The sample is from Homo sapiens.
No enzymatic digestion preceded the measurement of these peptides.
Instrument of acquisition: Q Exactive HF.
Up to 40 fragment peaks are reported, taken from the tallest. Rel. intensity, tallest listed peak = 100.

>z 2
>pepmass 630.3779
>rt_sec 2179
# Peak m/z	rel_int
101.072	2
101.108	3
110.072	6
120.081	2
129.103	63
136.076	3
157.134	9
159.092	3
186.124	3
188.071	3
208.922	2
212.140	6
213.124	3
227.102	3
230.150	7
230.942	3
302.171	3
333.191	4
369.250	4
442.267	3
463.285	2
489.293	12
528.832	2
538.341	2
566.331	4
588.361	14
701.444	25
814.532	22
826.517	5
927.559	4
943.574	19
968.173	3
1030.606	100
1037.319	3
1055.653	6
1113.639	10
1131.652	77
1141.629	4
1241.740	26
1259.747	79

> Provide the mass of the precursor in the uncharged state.
Using (m/z − 1.00728) × 2, the mass is 1258.741 Da.

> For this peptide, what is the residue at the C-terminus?
Residue: tryptophan (W).

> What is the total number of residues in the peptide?
It has 10 residues.

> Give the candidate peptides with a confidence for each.
KTSELLVRKW (99%)

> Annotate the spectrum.
y_8 = 1030.61; precursor = 1259.75; y_9 = 1131.65; y_5 = 701.44; y_6 = 814.53; y_7 = 943.57; y_4 = 588.36; y_3 = 489.29; y_9-H2O = 1113.64; b_2 = 230.15; b_2-H2O = 212.14; b_9 = 1055.65; y_9++ = 566.33; b_8 = 927.56; y_2 = 333.19; Imm-W = 159.09; b_2-NH3 = 213.12; a_1 = 101.11; y_7-H2O++ = 463.29

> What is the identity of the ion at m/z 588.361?
At m/z 588.361 the ion is y_4, which denotes the last 4 residues (VRKW), charge 1+.

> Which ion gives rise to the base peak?
That's y_8 at m/z 1030.606, in other words the last 8 residues (SELLVRKW), charge 1+.

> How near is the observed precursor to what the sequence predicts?
The calculated m/z comes out at 630.3772, for an error of +1.2 ppm.